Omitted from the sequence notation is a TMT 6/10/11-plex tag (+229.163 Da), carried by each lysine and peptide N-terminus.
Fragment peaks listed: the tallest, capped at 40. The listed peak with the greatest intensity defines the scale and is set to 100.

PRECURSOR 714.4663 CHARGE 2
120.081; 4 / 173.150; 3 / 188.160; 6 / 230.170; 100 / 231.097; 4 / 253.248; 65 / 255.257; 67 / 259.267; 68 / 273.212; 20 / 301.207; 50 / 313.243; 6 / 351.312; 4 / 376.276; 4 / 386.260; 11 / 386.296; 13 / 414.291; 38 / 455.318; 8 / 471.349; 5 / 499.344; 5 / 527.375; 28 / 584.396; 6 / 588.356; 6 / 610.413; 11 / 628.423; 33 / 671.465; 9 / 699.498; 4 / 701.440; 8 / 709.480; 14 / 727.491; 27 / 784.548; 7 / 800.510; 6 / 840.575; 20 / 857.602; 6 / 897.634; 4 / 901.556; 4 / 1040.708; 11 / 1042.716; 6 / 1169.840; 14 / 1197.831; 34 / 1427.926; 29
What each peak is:
y2 +PD 231.10
y3 +K 588.36
y4 +L 701.44
y5 +V 800.51
y6 +T 901.56
b1 +A 301.21
b2 +I 414.29
b3 +L 527.38
b4 +T 628.42
b5 +V 727.49
b6 +L 840.58
b7 +K 1197.83
b4-H2O 610.41
b5-H2O 709.48
a1 273.21
a2 386.30
a5 699.50
a7 1169.84
precursor 1427.93
int KP 455.32
int LK 471.35
int TVLK 671.47
tag ion 230.17
Proposed sequence: AILTVLKPD
Reliability: very high, 99%
Formula: C61[13C]8H120N12[15N]2O17
Precursor error: +1.1 ppm
Share of listed intensity explained: 63%
Bond coverage: 7 of 8
Observed mass: 1426.918 Da
Peptide ends: one end was not made by the enzyme
Order taken from the database: P8-D9

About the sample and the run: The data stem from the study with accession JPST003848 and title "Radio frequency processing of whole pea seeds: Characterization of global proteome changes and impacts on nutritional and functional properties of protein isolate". This one is from Lathyrus oleraceus subsp. oleraceus. The sample: material: seed protein isolate. Enzyme used for proteolysis: trypsin. Note that the instrument was Q Exactive.